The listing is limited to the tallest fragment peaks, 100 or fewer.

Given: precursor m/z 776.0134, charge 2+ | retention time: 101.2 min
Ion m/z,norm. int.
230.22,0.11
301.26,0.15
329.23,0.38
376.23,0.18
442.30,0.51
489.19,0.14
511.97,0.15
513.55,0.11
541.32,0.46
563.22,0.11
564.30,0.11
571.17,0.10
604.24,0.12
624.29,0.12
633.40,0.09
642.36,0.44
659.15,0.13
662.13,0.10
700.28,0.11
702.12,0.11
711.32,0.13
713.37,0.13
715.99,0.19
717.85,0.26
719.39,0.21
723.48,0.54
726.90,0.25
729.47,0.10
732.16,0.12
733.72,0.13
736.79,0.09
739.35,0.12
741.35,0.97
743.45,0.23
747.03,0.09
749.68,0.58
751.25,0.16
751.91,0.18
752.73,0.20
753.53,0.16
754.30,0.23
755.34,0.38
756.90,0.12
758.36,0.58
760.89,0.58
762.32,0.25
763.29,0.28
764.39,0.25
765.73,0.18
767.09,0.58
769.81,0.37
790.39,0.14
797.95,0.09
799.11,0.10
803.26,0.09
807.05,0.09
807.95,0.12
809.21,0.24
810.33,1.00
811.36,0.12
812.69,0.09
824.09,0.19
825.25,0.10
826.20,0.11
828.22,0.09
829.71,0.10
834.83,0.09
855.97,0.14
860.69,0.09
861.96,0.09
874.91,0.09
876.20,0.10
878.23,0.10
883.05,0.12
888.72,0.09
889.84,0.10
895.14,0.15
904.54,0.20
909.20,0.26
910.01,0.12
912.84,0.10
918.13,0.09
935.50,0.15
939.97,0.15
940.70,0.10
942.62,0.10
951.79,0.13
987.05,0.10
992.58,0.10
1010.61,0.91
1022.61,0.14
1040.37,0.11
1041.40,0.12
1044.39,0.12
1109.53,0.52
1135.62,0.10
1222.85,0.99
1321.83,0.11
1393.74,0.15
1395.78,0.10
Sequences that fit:
- [+229.1629]-VLVTVPLAILQR [99%]
Modified residues: a TMT 6/10/11-plex tag on the N-terminus; Chemical formula: C70[13C]4H132N17[15N]O17; Share of listed intensity explained: 39%; Protein match: Lysine-specific histone demethylase 1B (Kdm1b, Q8CIG3); Protein positions: 629-640; Residues whose order the peaks leave open: L7-A8, L10-R12
Annotated peaks: a1 301.26, b1 329.23, b2 442.30, b3 541.32, b4-18 624.29, b4 642.36, y6 713.37, b5-18 723.48, b5 741.35, precursor-18(2+) 767.09, y7 810.33, y7 iso1 811.36, y9-18 992.58, y9 1010.61, b8 1022.61, y10 1109.53, b9 1135.62, y11 1222.85

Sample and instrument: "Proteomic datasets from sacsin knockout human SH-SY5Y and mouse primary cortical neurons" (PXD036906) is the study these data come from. Organism of origin: Mus musculus. Digestion was done with trypsin. Method used for fragmentation: CID. Expect fragment mass errors of up to 0.5 m/z.